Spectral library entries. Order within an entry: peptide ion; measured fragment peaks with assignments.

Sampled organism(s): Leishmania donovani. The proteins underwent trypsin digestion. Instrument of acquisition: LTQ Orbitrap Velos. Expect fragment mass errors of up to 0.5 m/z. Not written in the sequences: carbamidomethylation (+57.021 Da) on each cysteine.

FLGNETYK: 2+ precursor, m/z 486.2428
175.10 1
191.03 7
204.16 1
219.13 5
233.06 43 a2
244.10 1
261.06 23 b2
318.19 2 b3
334.16 2
411.28 3 y3
422.21 1
509.25 3
638.38 4
654.38 2
693.43 2
711.29 100 y6
753.29 26
768.32 2
770.26 1
824.39 12 y7
Reliability: fairly confident

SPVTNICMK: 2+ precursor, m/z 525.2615
157.03 8 a2
185.01 12 b2
190.94 11
219.05 13
228.05 6
266.04 6 b3-H2O
272.14 20
274.12 9
284.06 13 b3
318.05 12
342.23 5
367.13 5 b4-H2O
385.23 8 b4
403.18 10
412.19 7
415.70 8
428.30 11
438.14 13 y3
446.28 6
474.14 14
480.27 8
481.47 6
482.23 6 b5-NH3
486.16 7
529.33 10
551.27 18 y4
575.17 10
579.33 5
603.18 25
665.32 41 y5
672.30 4
731.39 30
747.42 9
761.32 7
766.31 100 y6
775.27 12
779.34 8
818.35 8
830.40 20
865.34 36 y7
Reliability: confident